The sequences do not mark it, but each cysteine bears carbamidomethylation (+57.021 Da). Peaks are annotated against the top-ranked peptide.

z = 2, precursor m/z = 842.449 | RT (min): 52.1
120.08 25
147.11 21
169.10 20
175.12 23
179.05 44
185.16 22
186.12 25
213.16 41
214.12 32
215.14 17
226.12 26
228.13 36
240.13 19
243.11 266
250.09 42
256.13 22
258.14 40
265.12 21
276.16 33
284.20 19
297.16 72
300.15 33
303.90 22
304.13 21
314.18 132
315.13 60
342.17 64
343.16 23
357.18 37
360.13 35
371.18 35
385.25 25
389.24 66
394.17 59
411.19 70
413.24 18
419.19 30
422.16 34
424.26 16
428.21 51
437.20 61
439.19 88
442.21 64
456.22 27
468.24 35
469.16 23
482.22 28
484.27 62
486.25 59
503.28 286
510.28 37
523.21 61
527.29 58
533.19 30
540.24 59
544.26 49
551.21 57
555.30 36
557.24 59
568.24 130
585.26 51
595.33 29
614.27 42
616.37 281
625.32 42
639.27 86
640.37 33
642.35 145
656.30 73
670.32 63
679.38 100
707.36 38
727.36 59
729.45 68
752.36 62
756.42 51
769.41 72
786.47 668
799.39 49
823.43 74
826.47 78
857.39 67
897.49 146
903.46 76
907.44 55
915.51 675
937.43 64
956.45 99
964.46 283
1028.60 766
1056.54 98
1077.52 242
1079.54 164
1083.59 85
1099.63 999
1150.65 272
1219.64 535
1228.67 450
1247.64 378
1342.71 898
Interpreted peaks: 147.11 -> y1 | 186.12 -> internal-NV-CO | 214.12 -> internal-NV | 228.13 -> internal-LN | 243.11 -> b3 | 258.14 -> y2-H2O | 276.16 -> y2 | 284.20 -> internal-GLL | 300.15 -> internal-LEG | 314.18 -> a4 | 315.13 -> internal-NEA | 342.17 -> b4 | 357.18 -> internal-NLE | 389.24 -> y3 | 413.24 -> internal-LEGL | 428.21 -> internal-NEAL | 439.19 -> b5-NH3 | 456.22 -> b5 | 486.25 -> y4-NH3 | 503.28 -> y4 | 568.24 -> b6-NH3 | 585.26 -> b6 | 616.37 -> y5 | 639.27 -> b7-NH3 | 656.30 -> b7 | 729.45 -> y6 | 752.36 -> b8-NH3 | 769.41 -> y14-H2O++ | 786.47 -> y7 | 897.49 -> y8-H2O | 915.51 -> y8 | 937.43 -> b10-H2O | 1028.60 -> y9 | 1099.63 -> y10 | 1228.67 -> y11 | 1342.71 -> y12
Ranking:
1. AGNVNEALEGLLNLEK: 99%
Calculated monoisotopic mass: 1682.8839 Da
Explained intensity: 60%
Cleavages seen: 13 of 15
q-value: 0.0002
Order not shown by the fragments: A1-N3

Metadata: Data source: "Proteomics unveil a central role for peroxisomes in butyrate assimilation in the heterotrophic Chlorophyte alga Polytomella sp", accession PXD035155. Sample origin: Polytomella sp. SAG 198.80. The sample: strain: SAG 198.80; material: cells; medium: HBP medium with butyrate (1 gC/L); time: exponential growth phase. The proteins had been digested by trypsin. These spectra were measured on Q Exactive HF.